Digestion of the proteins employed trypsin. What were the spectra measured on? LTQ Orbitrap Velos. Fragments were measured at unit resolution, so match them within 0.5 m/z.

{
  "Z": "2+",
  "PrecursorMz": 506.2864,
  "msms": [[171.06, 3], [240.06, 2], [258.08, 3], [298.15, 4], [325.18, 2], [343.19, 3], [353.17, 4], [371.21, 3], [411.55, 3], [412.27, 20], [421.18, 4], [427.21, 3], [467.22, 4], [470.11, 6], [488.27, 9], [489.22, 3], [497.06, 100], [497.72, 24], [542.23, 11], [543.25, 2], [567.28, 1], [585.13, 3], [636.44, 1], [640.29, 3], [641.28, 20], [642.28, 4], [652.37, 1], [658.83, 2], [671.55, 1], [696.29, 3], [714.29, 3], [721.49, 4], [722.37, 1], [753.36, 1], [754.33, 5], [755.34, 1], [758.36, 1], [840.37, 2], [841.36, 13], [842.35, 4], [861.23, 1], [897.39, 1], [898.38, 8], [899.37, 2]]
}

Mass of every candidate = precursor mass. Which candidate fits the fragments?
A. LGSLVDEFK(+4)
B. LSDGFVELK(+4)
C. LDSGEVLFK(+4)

LGSLVDEFK(+4), choice A.

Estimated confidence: 0.99
Labelled peaks: 171.06 [b2], 240.06 [b3-H2O], 258.08 [b3], 298.15 [y2], 343.19 [a4], 353.17 [b4-H2O], 371.21 [b4], 412.27 [y7-H2O²⁺], 421.18 [y7²⁺], 427.21 [y3], 470.11 [b5], 497.06 [precursor-H2O²⁺], 542.23 [y4], 543.25 [y4 iso1], 567.28 [b6-H2O], 585.13 [b6], 641.28 [y5], 642.28 [y5 iso1], 696.29 [b7-H2O], 714.29 [b7], 754.33 [y6], 755.34 [y6 iso1], 841.36 [y7], 842.35 [y7 iso1], 898.38 [y8], 899.37 [y8 iso1]